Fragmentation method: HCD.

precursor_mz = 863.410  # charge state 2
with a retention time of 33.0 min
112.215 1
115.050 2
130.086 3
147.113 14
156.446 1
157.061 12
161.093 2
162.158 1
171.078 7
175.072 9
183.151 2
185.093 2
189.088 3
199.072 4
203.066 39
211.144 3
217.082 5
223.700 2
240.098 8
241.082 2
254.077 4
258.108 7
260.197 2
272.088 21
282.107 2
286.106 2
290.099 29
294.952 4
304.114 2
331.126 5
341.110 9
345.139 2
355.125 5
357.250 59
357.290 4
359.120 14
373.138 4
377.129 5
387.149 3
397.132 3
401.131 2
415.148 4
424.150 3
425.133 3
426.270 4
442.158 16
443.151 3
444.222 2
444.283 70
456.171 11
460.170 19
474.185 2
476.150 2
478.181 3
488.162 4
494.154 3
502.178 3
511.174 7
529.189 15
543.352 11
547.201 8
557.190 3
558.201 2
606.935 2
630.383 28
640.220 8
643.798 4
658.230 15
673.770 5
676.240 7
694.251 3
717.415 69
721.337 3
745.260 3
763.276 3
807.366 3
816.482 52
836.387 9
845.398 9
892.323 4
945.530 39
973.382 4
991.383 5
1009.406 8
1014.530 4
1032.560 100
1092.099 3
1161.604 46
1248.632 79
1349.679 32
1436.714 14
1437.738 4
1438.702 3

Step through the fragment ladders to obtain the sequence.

The precursor sits at m/z 863.410 with charge 2+, so the neutral mass is 1724.805 Da.

y ladder as read from the C-terminus, with water plus a proton (19.018) as the base:
y1 147.113: +128.095 = K
y2 260.197: +113.084 = L/I
y3 357.250: +97.053 = P
y4 444.283: +87.033 = S
y5 543.352: +99.069 = V
y6 630.383: +87.031 = S
y7 717.415: +87.032 = S
y8 816.482: +99.067 = V
y9 945.530: +129.048 = E
y10 1032.560: +87.030 = S
y11 1161.604: +129.044 = E
y12 1248.632: +87.028 = S
y13 1349.679: +101.047 = T
y14 1436.714: +87.035 = S
Beyond the last y ion, up to the whole peptide (MH+): 289.10 = residues not identified by this step

With a proton (1.007) as the starting point, the b ladder from the N-terminus reads:
b2 203.066: +202.059 = possibly A + M, or D + S
b3 290.099: +87.033 = S
b4 377.129: +87.030 = S
b5 478.181: +101.052 = T
b7 694.251: +216.070 = possibly D + T, or E + S
b(n) 1009.406: +315.155 = residues not identified by this step

These steps get as far as [202.059 Da]SSTSESEVSSVSPLK, leaving the gaps open. L = Leu or Ile.

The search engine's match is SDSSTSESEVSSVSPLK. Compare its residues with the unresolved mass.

202.059 Da is SD, whose residues add up to 202.059.
Peptide mass: 1724.795 Da (calculated).

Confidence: near certain
Peaks accounted for: 147.113 y1 | 260.197 y2 | 357.250 y3 | 444.283 y4 | 543.352 y5 | 630.383 y6 | 717.415 y7 | 816.482 y8 | 945.530 y9 | 1032.560 y10 | 1161.604 y11 | 1248.632 y12 | 1349.679 y13 | 1436.714 y14 | 203.066 b2 | 290.099 b3 | 377.129 b4 | 478.181 b5 | 694.251 b7 | 1009.406 b10 | 130.086 y1-NH3 | 426.270 y4-H2O | 272.088 b3-H2O | 359.120 b4-H2O | 460.170 b5-H2O | 547.201 b6-H2O | 676.240 b7-H2O | 763.276 b8-H2O | 892.323 b9-H2O | 991.383 b10-H2O | 175.072 a2 | 161.093 internal ST-CO | 171.078 internal ST-H2O | 183.151 internal PL-CO | 185.093 internal SP | 189.088 internal ST | 199.072 internal SE-H2O | 211.144 internal PL | 217.082 internal SE | 286.106 internal SES-H2O | 304.114 internal SES